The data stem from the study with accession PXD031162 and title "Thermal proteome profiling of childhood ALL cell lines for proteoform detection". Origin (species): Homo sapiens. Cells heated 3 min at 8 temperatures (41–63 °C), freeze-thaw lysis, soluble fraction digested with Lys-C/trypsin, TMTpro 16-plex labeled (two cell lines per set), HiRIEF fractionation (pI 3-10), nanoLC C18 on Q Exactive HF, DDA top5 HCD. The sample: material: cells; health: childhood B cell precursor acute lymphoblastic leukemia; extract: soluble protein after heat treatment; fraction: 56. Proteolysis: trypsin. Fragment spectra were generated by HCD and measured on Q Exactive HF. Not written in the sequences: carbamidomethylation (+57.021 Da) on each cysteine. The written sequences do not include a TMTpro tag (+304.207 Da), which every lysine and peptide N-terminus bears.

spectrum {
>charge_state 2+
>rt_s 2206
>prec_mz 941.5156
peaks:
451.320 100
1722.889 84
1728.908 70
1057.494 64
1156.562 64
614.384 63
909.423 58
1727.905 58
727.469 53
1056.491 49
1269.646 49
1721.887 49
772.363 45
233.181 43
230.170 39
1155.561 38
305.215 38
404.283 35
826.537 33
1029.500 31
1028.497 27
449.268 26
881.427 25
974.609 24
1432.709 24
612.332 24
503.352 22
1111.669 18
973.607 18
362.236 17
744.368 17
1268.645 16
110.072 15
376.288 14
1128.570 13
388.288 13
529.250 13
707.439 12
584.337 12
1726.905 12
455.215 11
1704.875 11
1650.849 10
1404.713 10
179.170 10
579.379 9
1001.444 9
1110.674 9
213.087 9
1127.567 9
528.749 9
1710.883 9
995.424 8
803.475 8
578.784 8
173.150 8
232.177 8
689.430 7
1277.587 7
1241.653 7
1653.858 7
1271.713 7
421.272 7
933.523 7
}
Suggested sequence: GSYCHFVLYK, 0.99
Chemical formula: C76[13C]14H134N16[15N]4O21S | Monoisotopic mass: 1881.0104 Da | Mass error: +3.3 ppm | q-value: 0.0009 | Organism: Homo sapiens
Annotation: 451.320 (y1 +K) | 614.384 (y2 +Y) | 727.469 (y3 +L) | 826.537 (y4 +V) | 973.607 (y5 +F) | 1110.674 (y6 +H) | 362.236 (b1 +G) | 449.268 (b2 +S) | 612.332 (b3 +Y) | 772.363 (b4 +C) | 909.423 (b5 +H) | 455.215 (b5(2+)) | 1056.491 (b6 +F) | 528.749 (b6(2+)) | 1155.561 (b7 +V) | 1268.645 (b8 +L) | 421.272 (a2) | 584.337 (a3) | 744.368 (a4) | 881.427 (a5) | 1028.497 (a6) | 1127.567 (a7) | 110.072 (immonium H) | 305.215 (intact tag) | 1029.500 (a6 M+1) | 1057.494 (b6 M+1)